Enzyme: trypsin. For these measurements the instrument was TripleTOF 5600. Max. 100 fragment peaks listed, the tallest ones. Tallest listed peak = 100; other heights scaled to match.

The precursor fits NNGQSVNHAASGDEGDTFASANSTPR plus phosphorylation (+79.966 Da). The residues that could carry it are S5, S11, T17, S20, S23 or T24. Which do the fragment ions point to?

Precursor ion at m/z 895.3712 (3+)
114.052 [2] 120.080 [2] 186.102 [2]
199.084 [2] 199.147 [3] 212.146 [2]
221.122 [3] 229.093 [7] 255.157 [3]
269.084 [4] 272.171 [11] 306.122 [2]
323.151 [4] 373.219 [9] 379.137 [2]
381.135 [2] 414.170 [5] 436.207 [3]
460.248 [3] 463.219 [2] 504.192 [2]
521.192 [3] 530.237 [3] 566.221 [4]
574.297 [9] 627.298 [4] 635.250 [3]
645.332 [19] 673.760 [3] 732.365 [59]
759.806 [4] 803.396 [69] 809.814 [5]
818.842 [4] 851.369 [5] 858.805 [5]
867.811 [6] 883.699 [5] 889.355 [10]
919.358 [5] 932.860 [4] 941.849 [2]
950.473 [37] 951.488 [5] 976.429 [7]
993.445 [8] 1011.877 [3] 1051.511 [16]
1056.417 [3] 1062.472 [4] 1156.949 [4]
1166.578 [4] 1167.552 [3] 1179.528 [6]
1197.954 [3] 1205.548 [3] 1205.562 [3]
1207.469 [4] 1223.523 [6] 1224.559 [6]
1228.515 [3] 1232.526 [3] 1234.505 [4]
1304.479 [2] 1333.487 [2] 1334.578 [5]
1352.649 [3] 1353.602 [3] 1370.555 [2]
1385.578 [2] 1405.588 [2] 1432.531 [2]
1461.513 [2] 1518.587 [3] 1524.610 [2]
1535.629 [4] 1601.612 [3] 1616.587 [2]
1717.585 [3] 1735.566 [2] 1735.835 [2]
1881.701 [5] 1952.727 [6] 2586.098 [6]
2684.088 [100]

So it is S11: NNGQSVNHAAS(+79.97)GDEGDTFASANSTPR. The ion evidence from b8 at 851.369 and b10 at 993.445 matches a modified S11 and not a modification on S5. The signal assigned to y10 at 1051.511, b14 at 1461.513 and b15 at 1518.587 is compatible with S11 and not with T17. Ion(s) y7 at 732.365, y8 at 803.396 and y9 at 950.473: match for S11, no match for S20.

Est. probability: 99%
Peak assignments:
120.080  imm. F
229.093  b2
269.084  b3-NH3
272.171  y2
373.219  y3
414.170  b4
460.248  y4
574.297  y5
645.332  y6
732.365  y7
803.396  y8
818.842  b17-H3PO4(2+)
851.369  b8
858.805  b17-H2O(2+)
867.811  b17(2+)
889.355  precursor-H2O(3+)
932.860  b18-NH3(2+)
950.473  y9
976.429  b10-NH3
993.445  b10
1011.877  b20-NH3(2+)
1051.511  y10
1062.472  b11-H3PO4
1179.528  y24-H3PO4(2+)
1197.954  b24-H2O(2+)
1205.548  y12-H2O
1228.515  y24(2+)
1234.505  b13-H3PO4
1334.578  y13-H2O
1461.513  b14
1518.587  b15
1535.629  b16-H3PO4
1616.587  b16-NH3
1717.585  b17-NH3
1881.701  b18
1952.727  b19
2684.088  precursor